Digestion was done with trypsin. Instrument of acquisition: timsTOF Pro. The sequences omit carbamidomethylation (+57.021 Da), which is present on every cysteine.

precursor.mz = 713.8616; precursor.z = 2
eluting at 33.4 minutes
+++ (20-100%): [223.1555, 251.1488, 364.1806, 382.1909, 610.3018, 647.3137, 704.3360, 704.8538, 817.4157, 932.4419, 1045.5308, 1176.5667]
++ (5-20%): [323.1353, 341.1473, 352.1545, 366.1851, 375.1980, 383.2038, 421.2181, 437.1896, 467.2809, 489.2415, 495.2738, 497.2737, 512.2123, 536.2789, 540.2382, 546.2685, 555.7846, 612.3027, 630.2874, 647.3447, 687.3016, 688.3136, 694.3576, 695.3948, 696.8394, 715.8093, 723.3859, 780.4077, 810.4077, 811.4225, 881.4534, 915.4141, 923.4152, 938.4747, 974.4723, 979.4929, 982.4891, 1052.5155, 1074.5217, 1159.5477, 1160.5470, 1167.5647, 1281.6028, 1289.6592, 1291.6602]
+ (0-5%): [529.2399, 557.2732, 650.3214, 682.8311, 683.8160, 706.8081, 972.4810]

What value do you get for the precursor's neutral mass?
Computed: 1425.709 Da. Method: (m/z − 1.00728) × 2.

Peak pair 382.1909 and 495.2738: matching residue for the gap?
Gap 113.0829: leucine or isoleucine (L/I), residue mass 113.0841.

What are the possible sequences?
HIMIDLGTGNNNK (99%)

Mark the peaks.
223.16 -> a2 | 251.15 -> b2 | 364.18 -> b3-H2O | 375.20 -> y3 | 382.19 -> b3 | 467.28 -> a4 | 489.24 -> y4 | 495.27 -> b4 | 529.24 -> y5-NH3 | 546.27 -> y5 | 610.30 -> b5 | 630.29 -> y6-NH3 | 647.31 -> y6 | 687.30 -> y7-NH3 | 695.39 -> a6 | 704.34 -> y7 | 704.85 -> p-H2O++ | 723.39 -> b6 | 780.41 -> b7 | 817.42 -> y8 | 881.45 -> b8 | 915.41 -> y9-NH3 | 932.44 -> y9 | 938.47 -> b9 | 1045.53 -> y10 | 1052.52 -> b10 | 1159.55 -> y11-NH3 | 1160.55 -> y11-NH3 iso1 | 1176.57 -> y11 | 1289.66 -> y12

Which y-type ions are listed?
y3, y4, y5, y6, y7, y8, y9, y10, y11 and y12.

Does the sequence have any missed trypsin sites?
None.